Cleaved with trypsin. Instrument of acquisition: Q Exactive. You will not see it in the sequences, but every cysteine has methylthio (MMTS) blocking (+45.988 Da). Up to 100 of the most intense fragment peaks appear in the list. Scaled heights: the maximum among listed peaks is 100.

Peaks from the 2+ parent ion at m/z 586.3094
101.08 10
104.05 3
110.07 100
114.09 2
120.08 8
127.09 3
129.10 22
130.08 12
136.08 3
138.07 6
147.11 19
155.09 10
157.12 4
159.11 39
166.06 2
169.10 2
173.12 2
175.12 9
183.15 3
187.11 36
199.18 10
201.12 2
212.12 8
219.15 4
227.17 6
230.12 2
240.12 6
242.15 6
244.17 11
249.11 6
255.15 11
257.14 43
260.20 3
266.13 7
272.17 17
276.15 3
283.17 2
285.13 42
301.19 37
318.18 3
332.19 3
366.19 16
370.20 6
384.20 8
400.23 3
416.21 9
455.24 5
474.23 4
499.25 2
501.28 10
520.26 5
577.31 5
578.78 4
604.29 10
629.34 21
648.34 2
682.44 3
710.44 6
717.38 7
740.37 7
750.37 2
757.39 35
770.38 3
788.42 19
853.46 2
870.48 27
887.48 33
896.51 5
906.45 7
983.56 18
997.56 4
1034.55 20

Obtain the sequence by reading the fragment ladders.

Taking the precursor at m/z 586.3094 with its charge of 2+, we get a neutral mass of 1170.604 Da.

Start at 19.018 (water plus a proton) and follow the y series from the C-terminus:
y1 147.11: +128.09 = K
y2 244.17: +97.06 = P
y3 301.19: +57.02 = G
y4 416.21: +115.02 = a gap consistent with D
y6 604.29: +188.08 = a mass that would fit G + M, or S + T
y7 717.38: +113.09 = L/I
y8 788.42: +71.04 = A
y9 887.48: +99.06 = V
y10 1034.55: +147.07 = F
Last y -> MH+ (whole peptide): 137.06 = H

From a start of one proton (1.007), the b ions read from the N-terminal end:
b2 285.13: +284.12 = a mass that would fit F + H
b3 384.20: +99.07 = V
b4 455.24: +71.04 = A

These singly charged ions give only part of the sequence: HFVAL<gap 188.08><gap 115.02>GPK. Each L may be isoleucine.

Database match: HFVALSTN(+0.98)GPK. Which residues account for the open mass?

ST accounts for the 188.08 gap (calc. 188.080).
N(+0.98) accounts for the 115.02 gap (calc. 115.027).
Calculated mass 1170.603 Da; observed 1170.604 Da.

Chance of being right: 99%
Assigned peaks:
immonium H: 110.07
immonium F: 120.08
y1: 147.11
internal LS: 201.12
y2: 244.17
a2: 257.14
b2: 285.13
y3: 301.19
internal FVA: 318.18
b3-H2O: 366.19
b3: 384.20
y4: 416.21
b4: 455.24
y5-H2O: 499.25
precursor-H2O 2+: 577.31
y6: 604.29
y7: 717.38
y8: 788.42
y9: 887.48
y10: 1034.55